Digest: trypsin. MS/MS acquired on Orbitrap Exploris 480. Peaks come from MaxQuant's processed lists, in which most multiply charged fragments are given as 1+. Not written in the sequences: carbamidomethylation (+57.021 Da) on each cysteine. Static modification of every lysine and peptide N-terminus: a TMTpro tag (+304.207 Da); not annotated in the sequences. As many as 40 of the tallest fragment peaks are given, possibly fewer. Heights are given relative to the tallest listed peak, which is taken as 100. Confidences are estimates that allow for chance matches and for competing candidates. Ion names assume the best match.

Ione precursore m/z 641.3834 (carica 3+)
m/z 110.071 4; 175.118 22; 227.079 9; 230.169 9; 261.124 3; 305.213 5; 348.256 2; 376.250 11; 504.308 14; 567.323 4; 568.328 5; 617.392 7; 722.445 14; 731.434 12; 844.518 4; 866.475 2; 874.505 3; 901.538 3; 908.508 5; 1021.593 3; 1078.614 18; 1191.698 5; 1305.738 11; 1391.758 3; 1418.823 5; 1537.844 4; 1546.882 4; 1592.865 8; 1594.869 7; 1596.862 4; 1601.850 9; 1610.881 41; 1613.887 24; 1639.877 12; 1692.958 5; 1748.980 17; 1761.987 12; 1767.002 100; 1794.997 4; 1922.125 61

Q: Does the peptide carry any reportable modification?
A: None to report.

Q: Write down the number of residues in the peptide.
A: 12 residues in total.

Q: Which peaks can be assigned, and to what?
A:
| m/z | ion |
|---|---|
| 175.118 | y1 +R |
| 722.445 | y3 +KD |
| 908.508 | y5 +AD |
| 1021.593 | y6 +I |
| 1078.614 | y7 +G |
| 1191.698 | y8 +I |
| 1305.738 | y9 +N |
| 1418.823 | y10 +I |
| 1546.882 | y11 +Q |
| 376.250 | b1 +A |
| 504.308 | b2 +Q |
| 617.392 | b3 +I |
| 731.434 | b4 +N |
| 844.518 | b5 +I |
| 901.538 | b6 +G |
| 874.505 | b11^2 |
| 348.256 | a1 |
| 1922.125 | p |
| 305.213 | tag ion |

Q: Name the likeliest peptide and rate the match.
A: AQINIGIADKDR (99%)

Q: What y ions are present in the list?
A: y1, y3, y5, y6, y7, y8, y9, y10 and y11.

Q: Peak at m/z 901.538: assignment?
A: Peak at m/z 901.538, assigned b6: the first 6 residues (AQINIG), charge 1+.

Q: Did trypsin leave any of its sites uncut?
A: Yes, 1; the enzyme did not cut after K10.